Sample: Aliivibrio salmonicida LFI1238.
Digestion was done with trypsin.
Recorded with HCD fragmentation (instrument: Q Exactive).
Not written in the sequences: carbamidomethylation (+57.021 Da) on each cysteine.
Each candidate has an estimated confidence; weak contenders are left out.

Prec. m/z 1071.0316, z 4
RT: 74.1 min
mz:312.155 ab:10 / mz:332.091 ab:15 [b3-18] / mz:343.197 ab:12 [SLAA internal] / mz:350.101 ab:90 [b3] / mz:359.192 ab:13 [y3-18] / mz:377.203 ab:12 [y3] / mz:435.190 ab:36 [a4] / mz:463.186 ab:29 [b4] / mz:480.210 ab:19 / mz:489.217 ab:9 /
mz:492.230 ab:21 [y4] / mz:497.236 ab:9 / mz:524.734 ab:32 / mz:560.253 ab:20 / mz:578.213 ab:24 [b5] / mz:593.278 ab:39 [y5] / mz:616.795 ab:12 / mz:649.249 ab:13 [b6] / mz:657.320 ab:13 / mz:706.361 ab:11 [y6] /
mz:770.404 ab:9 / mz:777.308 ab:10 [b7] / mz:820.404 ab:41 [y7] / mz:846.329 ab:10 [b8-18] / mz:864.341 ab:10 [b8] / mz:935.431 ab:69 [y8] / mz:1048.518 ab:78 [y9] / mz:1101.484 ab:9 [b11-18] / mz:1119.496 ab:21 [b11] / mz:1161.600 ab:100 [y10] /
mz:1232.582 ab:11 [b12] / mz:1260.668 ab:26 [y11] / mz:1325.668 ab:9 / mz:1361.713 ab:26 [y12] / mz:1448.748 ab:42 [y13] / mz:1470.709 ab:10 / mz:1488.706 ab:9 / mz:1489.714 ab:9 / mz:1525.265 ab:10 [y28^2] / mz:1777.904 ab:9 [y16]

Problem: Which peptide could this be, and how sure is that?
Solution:
* M(+15.99)SDIDAQSLAAIIESASDGKTHFVDTLSTVILDNITDETK - confident

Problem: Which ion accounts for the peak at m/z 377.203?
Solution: Identity of m/z 377.203: y3 - the last 3 residues (ETK), charge 1+.

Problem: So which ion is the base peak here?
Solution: The signal at m/z 1161.600 is annotated y10: the last 10 residues (ILDNITDETK), charge 1+.

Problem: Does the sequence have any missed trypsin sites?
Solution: The chain stayed uncut after K20, which makes 1.